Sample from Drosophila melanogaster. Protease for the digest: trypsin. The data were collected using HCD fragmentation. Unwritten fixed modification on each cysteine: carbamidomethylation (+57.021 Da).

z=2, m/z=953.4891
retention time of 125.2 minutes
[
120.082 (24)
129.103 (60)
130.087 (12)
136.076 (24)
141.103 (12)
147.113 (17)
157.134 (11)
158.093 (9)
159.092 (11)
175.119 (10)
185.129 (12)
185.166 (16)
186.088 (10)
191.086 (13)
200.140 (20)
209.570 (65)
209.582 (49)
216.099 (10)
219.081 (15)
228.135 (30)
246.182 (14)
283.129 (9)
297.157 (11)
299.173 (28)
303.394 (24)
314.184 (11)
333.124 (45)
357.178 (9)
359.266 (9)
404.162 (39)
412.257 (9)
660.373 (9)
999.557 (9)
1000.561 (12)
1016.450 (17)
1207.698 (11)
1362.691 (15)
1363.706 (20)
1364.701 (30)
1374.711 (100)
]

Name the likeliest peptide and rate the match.
- SMNAKPGEFNGLWDIVK (0.99)

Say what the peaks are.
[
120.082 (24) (imm F)
129.103 (60) (y1-H2O)
130.087 (12) (y1-NH3)
136.076 (24) (unassigned)
141.103 (12) (unassigned)
147.113 (17) (y1)
157.134 (11) (unassigned)
158.093 (9) (unassigned)
159.092 (11) (imm W)
175.119 (10) (unassigned)
185.129 (12) (unassigned)
185.166 (16) (unassigned)
186.088 (10) (unassigned)
191.086 (13) (a2)
200.140 (20) (unassigned)
209.570 (65) (unassigned)
209.582 (49) (unassigned)
216.099 (10) (unassigned)
219.081 (15) (b2)
228.135 (30) (unassigned)
246.182 (14) (y2)
283.129 (9) (unassigned)
297.157 (11) (unassigned)
299.173 (28) (unassigned)
303.394 (24) (unassigned)
314.184 (11) (internal NAK)
333.124 (45) (b3)
357.178 (9) (unassigned)
359.266 (9) (y3)
404.162 (39) (b4)
412.257 (9) (unassigned)
660.373 (9) (y5)
999.557 (9) (unassigned)
1000.561 (12) (unassigned)
1016.450 (17) (unassigned)
1207.698 (11) (unassigned)
1362.691 (15) (unassigned)
1363.706 (20) (unassigned)
1364.701 (30) (unassigned)
1374.711 (100) (y12)
]

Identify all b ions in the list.
b2, b3 and b4.

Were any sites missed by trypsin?
Zero missed sites.

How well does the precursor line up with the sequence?
That is an error of +9.5 ppm, since the calculated m/z is 953.4800.

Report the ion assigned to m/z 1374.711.
The ion observed at m/z 1374.711 is y12. It represents the last 12 residues (PGEFNGLWDIVK), charge 1+.